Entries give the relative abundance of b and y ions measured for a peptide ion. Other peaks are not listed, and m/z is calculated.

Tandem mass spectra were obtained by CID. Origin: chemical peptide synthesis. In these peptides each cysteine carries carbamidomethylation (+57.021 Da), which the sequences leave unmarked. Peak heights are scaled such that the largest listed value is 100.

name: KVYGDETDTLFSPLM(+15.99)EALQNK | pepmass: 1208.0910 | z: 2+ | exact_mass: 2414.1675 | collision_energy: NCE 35
Peak m/z  RA        Ion
1146.582  100.0     y10
1269.600  84.3      b11
1059.550  82.7      y9
1293.651  63.4      y11
1356.632  63.3      b12
908.400   55.4      b8
1507.782  51.4      y13
1122.531  49.8      b10
1406.735  20.3      y12
1852.900  19.9      y16
563.282   18.3      b5
1009.447  15.7      b9
573.336   14.7      y5
1622.809  14.6      y14
1094.509  13.8      y19++
1566.769  13.1      b14
1723.857  13.0      y15
502.298   10.1      y4
702.378   10.0      y6
1144.044  8.7       y20++
793.373   7.5       b7
692.325   7.5       b6
849.413   7.1       y7
1913.884  7.0       b17
1713.804  6.7       b15
1135.038  5.9       b20++
1842.847  5.6       b16
962.498   4.5       y8
1078.017  4.0       b19++
389.214   3.2       y3
862.432   3.1       y15++
391.234   2.1       b3
984.467   2.1       y17++
1967.927  2.0       y17
647.329   2.0       y11++
1012.978  1.9       y18++
448.255   1.7       b4
635.304   1.6       b11++
957.445   1.4       b17++
921.927   1.4       b16++
857.406   1.3       b15++
1013.988  0.8       b18++
754.395   0.8       y13++
727.346   0.6       b13++
$$$$

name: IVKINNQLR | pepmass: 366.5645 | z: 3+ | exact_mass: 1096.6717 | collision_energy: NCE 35
Peak m/z  RA        Ion
443.267   100.0     y7++
492.801   92.0      y8++
213.160   8.6       b2
288.203   7.8       y2
416.262   3.2       y3
405.745   1.9       b7++
757.432   1.8       y6
341.255   1.6       b3
341.716   1.6       b6++
175.119   1.3       y1
530.305   1.3       y4
265.656   0.8       y4++
454.339   0.8       b4
644.347   0.7       y5
568.382   0.6       b5
379.219   0.4       y6++
682.425   0.3       b6
284.694   0.3       b5++
208.634   0.2       y3++
462.287   0.1       b8++
810.483   0.1       b7
144.605   0.1       y2++
171.131   0.1       b3++
$$$$

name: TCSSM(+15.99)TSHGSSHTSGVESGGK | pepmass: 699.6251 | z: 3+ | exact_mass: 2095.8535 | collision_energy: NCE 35
Peak m/z  RA        Ion
918.395   100.0     y19++
918.860   100.0     b18++
874.879   23.5      y18++
875.344   23.5      b17++
663.805   19.6      y14++
821.400   14.6      y9
595.276   8.5       y13++
689.262   8.4       b13++
262.086   7.8       b2
720.352   7.7       y8
638.738   7.4       b12++
757.845   7.3       y16++
348.188   7.1       y4
633.320   4.4       y7
831.363   4.2       y17++
479.733   4.0       y10++
908.324   2.4       b8
477.230   1.9       y5
1189.544  1.7       y13
684.233   1.7       b6
1139.409  1.6       b11
349.118   1.5       b3
958.459   1.2       y10
566.765   1.1       y12++
1045.491  1.0       y11
761.288   0.9       b15++
570.208   0.6       b11++
576.299   0.6       y6
965.345   0.6       b9
1132.523  0.5       y12
261.156   0.4       y3
239.119   0.4       y5++
1052.377  0.4       b10
436.150   0.4       b4
204.134   0.3       y2
947.371   0.2       b19++
$$$$